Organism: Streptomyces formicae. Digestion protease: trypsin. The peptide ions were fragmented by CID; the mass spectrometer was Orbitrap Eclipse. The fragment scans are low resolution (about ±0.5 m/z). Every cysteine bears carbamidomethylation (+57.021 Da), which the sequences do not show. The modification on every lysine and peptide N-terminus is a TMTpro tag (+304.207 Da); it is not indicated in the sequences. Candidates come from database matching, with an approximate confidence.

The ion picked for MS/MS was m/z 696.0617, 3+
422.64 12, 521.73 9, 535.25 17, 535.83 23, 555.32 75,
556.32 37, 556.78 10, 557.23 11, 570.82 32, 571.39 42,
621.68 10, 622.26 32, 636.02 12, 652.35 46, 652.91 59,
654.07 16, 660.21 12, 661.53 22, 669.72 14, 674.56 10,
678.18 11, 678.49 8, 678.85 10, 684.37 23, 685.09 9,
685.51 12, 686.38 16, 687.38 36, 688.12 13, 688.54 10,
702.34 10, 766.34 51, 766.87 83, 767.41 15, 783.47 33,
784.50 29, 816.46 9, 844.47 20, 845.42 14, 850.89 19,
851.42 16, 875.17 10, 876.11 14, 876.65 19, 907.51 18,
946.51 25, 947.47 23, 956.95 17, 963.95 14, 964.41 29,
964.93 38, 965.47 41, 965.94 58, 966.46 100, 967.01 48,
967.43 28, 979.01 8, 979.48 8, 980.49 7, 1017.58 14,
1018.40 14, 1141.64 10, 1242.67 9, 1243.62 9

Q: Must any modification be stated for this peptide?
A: The answer is no.

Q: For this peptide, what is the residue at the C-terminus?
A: Arginine (R)

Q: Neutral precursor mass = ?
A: Applying (m/z − 1.00728) × 3 yields 2085.163 Da.

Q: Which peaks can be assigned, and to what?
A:
* 555.32 = y5
* 684.37 = y6 +E
* 783.47 = y7 +V
* 946.51 = y8 +Y
* 1017.58 = y9 +A
* 1242.67 = y12 +PGA
* 622.26 = y12^2
* 686.38 = b4
* 844.47 = b6 +SA
* 535.25 = b9^2 +PGA
* 570.82 = b10^2 +A
* 652.35 = b11^2 +Y
* 702.34 = b12^2 +V
* 766.87 = b13^2 +E
* 850.89 = b15^2 +PA
* 816.46 = a6
* 556.32 = y5 13C
* 845.42 = b6 13C

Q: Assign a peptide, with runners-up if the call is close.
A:
1. RPAGSAPGAAYVEPAIVR | 99%

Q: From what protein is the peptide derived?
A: aldehyde dehydrogenase (NAD(+)) (KY5_7872c, A0A291QM19), residues 370 to 387.

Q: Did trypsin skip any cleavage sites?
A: Missed cleavages: none.

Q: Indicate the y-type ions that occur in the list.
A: y5, y6, y7, y8, y9 and y12.

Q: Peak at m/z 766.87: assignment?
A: You are looking at b13^2 at m/z 766.87, which corresponds to the first 13 residues (RPAGSAPGAAYVE), charge 2+.